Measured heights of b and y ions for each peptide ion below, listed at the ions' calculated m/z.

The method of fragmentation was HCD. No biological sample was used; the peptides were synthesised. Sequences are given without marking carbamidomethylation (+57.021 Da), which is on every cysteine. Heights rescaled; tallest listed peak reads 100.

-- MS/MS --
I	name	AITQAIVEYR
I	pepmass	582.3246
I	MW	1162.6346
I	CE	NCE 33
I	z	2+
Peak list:
175.119 12 = y1
185.128 48 = b2
286.176 10 = b3
338.182 45 = y2
340.192 1 = y5^2
414.235 9 = b4
439.740 1 = y7^2
467.225 21 = y3
485.272 9 = b5
490.264 2 = y8^2
566.293 53 = y4
679.377 58 = y5
750.414 100 = y6
878.473 31 = y7
979.521 60 = y8

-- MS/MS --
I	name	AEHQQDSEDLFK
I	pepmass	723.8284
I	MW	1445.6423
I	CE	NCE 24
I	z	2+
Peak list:
147.113 11 = y1
201.087 2 = b2
294.181 15 = y2
338.146 22 = b3
407.265 12 = y3
466.204 13 = b4
520.699 4 = b9^2
522.292 6 = y4
555.259 2 = y9^2
577.241 3 = b10^2
594.263 7 = b5
623.789 100 = y10^2
650.776 1 = b11^2
688.310 6 = y11^2
709.290 10 = b6
738.367 11 = y6
796.322 1 = b7
853.394 10 = y7
925.365 4 = b8
981.452 16 = y8
1040.392 14 = b9
1109.511 16 = y9
1153.476 11 = b10
1246.570 3 = y10
1300.544 8 = b11

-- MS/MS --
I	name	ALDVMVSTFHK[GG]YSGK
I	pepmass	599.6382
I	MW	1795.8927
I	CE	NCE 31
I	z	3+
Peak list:
147.113 7 = y1
185.128 37 = b2
204.134 9 = y2
291.166 11 = y3
300.155 38 = b3
399.224 5 = b4
417.217 4 = y6^2
454.230 9 = y4
490.751 3 = y7^2
530.264 1 = b5
541.275 6 = y8^2
584.791 36 = y9^2
634.325 42 = y10^2
696.367 12 = y5
699.845 75 = y11^2
749.380 33 = y12^2
806.893 100 = y13^2
833.426 15 = y6
863.435 8 = y14^2
980.495 10 = y7
1081.542 11 = y8
1168.575 27 = y9
1267.643 8 = y10

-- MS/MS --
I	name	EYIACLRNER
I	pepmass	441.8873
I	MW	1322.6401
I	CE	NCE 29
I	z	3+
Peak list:
175.119 6 = y1
287.656 1 = y4^2
293.113 2 = b2
344.198 4 = y5^2
418.204 1 = y3
424.214 18 = y6^2
459.732 100 = y7^2
516.274 57 = y8^2
597.806 4 = y9^2

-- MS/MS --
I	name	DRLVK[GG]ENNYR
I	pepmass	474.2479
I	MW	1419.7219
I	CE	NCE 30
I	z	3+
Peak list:
175.119 14 = y1
272.135 15 = b2
338.182 30 = y2
363.716 8 = b5^2
385.219 36 = b3
428.238 8 = b6^2
452.225 53 = y3
469.228 13 = y6^2
484.288 100 = b4
566.268 79 = y4
695.311 77 = y5
726.426 6 = b5
855.468 10 = b6
937.449 10 = y6

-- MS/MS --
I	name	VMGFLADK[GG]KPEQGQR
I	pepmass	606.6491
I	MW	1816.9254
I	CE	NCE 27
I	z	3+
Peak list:
175.119 3 = y1
231.116 15 = b2
288.138 10 = b3
357.680 3 = y6^2
360.199 2 = y3
421.728 1 = y7^2
435.206 2 = b4
488.258 4 = y4
542.797 21 = y8^2
600.310 13 = y9^2
617.300 1 = y5
635.829 33 = y10^2
692.371 33 = y11^2
714.353 39 = y6
765.905 11 = y12^2
794.416 100 = y13^2
842.448 8 = y7
859.936 22 = y14^2
1084.586 3 = y8
1199.613 2 = y9
1270.650 2 = y10

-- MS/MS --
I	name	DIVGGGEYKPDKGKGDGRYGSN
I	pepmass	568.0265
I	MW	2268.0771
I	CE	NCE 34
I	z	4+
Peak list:
133.061 10 = y1
229.118 63 = b2
328.187 4 = b3
477.225 7 = y9^2
505.736 10 = y10^2
547.938 2 = y15^3
569.784 32 = y11^2
590.952 3 = y16^3
609.959 13 = y17^3
627.297 3 = y12^2
628.966 24 = y18^3
647.973 100 = y19^3
653.300 14 = y6
675.823 35 = y13^2
680.996 58 = y20^3
739.871 11 = y14^2
768.327 3 = y7
821.403 11 = y15^2
825.349 22 = y8
885.924 2 = y16^2
914.435 3 = y17^2
942.945 5 = y18^2
953.444 2 = y9
971.456 15 = y19^2
1010.465 5 = y10
1138.560 1 = y11
1350.640 1 = y13

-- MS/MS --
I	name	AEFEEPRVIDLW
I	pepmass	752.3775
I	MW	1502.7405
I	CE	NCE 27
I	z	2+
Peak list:
201.087 44 = b2
205.097 84 = y1
318.181 27 = y2
348.155 15 = b3
433.208 4 = y3
477.198 17 = b4
536.277 3 = b9^2
593.791 12 = b10^2
606.241 12 = b5
650.333 6 = b11^2
652.338 10 = y10^2
801.462 3 = y6
859.394 5 = b7
898.515 100 = y7
958.463 10 = b8
1027.557 37 = y8
1071.547 34 = b9
1156.600 38 = y9
1186.574 83 = b10
1299.658 73 = b11
1303.668 41 = y10

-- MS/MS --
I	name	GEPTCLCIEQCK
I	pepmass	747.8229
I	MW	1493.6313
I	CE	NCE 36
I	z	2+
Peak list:
147.113 22 = y1
187.071 15 = b2
284.124 2 = b3
307.143 75 = y2
419.183 4 = y6^2
435.202 31 = y3
555.741 7 = y8^2
564.245 67 = y4
654.791 29 = y10^2
677.329 41 = y5
837.359 100 = y6
950.443 55 = y7
1110.474 65 = y8
1211.522 45 = y9
1308.574 16 = y10

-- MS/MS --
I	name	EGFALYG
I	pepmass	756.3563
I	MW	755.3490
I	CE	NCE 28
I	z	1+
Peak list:
187.071 3 = b2
239.103 15 = y2
334.140 26 = b3
352.187 13 = y3
405.177 71 = b4
423.224 8 = y4
518.261 100 = b5
570.292 2 = y5
681.324 53 = b6

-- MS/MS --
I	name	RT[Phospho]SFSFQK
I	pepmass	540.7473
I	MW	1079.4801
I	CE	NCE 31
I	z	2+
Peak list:
147.113 100 = y1
275.171 33 = y2
330.131 4 = b5^2
338.122 37 = b2
403.665 3 = b6^2
422.240 16 = y3
509.272 13 = y4
572.223 21 = b4
656.340 5 = y5
659.255 41 = b5
743.372 23 = y6
806.323 38 = b6
934.382 54 = b7